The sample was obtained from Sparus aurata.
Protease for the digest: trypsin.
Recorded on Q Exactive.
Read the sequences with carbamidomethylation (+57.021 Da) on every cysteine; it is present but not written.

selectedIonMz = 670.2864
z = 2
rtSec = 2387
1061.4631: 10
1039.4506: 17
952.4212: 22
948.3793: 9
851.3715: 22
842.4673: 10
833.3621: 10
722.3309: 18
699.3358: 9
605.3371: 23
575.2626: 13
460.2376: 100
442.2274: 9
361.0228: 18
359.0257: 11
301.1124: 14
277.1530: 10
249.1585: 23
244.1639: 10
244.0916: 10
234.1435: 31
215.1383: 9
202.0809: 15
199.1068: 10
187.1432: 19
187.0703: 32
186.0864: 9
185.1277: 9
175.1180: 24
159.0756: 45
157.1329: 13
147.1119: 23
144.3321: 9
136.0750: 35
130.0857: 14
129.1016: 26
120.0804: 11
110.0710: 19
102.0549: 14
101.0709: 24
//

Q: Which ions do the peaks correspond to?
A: 147.1119 y1 +K | 234.1435 y2 +S | 460.2376 y4 +PE | 575.2626 y5 +D | 722.3309 y6 +F | 851.3715 y7 +E | 952.4212 y8 +T | 1039.4506 y9 +S | 187.0703 b2 +DA | 301.1124 b3 +N | 129.1016 y1-H2O | 130.0857 y1-NH3 | 442.2274 y4-H2O | 833.3621 y7-H2O | 159.0756 a2 | 186.0864 AN internal | 202.0809 NS internal | 102.0549 imm E | 120.0804 imm F

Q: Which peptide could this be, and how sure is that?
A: DANSTEFDPESK [confident]

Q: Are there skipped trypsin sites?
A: Zero.

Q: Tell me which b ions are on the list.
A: b2 and b3.

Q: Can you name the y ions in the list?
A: y1, y2, y4, y5, y6, y7, y8 and y9.